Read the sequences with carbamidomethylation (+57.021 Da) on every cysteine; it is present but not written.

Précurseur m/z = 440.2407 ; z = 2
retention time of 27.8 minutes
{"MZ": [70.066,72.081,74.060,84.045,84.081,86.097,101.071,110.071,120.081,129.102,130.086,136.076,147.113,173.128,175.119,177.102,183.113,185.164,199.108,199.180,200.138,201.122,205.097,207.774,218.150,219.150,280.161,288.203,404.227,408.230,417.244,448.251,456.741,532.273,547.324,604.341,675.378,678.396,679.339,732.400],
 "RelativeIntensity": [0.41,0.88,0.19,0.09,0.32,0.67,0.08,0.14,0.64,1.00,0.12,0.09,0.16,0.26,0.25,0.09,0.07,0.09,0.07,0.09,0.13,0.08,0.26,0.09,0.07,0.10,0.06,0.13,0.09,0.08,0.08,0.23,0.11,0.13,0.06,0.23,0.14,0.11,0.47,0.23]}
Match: FGAGVTATR (confidence 90%)
Calculated mass: 878.4610 Da | Explained intensity: 37% | Cleavages seen: 6 of 8 | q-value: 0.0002 | Organism: Amycolatopsis mediterranei | Neutral mass: 878.467 Da
Peak annotations:
mz,ion
72.081,Imm-V
74.060,Imm-T
120.081,Imm-F
175.119,y1
177.102,a2
205.097,b2
448.251,y4
547.324,y5
604.341,y6
675.378,y7
732.400,y8

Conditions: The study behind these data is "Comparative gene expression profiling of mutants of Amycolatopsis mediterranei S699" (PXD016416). In terms of species, the sample is from Amycolatopsis mediterranei S699. The sample: material: cells. Peptides were produced with trypsin as the protease. Note that the instrument was Q Exactive.